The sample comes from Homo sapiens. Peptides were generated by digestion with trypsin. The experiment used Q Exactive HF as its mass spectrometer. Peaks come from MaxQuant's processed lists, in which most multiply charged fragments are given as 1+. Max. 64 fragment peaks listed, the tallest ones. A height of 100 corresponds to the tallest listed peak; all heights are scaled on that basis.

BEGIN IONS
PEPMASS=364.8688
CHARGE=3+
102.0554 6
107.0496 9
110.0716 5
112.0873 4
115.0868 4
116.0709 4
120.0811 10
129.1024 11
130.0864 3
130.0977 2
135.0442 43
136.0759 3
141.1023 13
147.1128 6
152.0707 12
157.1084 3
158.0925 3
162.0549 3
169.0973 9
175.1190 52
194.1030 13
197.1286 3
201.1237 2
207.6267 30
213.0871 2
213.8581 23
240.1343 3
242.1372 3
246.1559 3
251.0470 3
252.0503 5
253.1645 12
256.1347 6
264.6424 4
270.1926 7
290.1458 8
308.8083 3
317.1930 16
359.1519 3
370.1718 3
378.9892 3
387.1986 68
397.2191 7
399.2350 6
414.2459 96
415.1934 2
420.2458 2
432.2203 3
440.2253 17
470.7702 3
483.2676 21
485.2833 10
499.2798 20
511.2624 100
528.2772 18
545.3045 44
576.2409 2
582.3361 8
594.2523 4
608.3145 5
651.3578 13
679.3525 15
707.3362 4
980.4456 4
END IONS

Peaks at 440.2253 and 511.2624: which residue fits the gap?
Taking the difference yields 71.0371, in agreement with alanine (A), residue mass 71.0371.

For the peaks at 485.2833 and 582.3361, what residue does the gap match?
A difference of 97.0528 is observed; it matches proline (P), residue mass 97.0528.

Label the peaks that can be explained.
511.26 [b5]; 414.25 [y4]; 175.12 [y1]; 207.63 [y4++]; 483.27 [a5]; 440.23 [b4]; 317.19 [y3]; 679.35 [b7]; 651.36 [a7]; 141.10 [int(AP-CO)]; 485.28 [y5]; 169.10 [int(AP)]; 582.34 [y6]; 397.22 [y4-NH3]; 256.13 [b5++]; 102.06 [immonium E]; 608.31 [b6]; 112.09 [immonium R-NH3]; 240.13 [int(APA)]; 157.11 [y1-H2O]; 246.16 [y2]; 158.09 [y1-NH3]

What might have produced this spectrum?
RPEGAPAPAAR [0.99]

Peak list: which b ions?
b4, b5, b6 and b7.

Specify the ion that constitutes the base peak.
Ion: b5. m/z: 511.2624. Corresponds to the first 5 residues (RPEGA), charge 1+.

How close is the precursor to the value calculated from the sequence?
The calculated value is m/z 364.8685, and the resulting error is +0.9 ppm.

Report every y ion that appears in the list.
y1, y2, y3, y4, y5 and y6.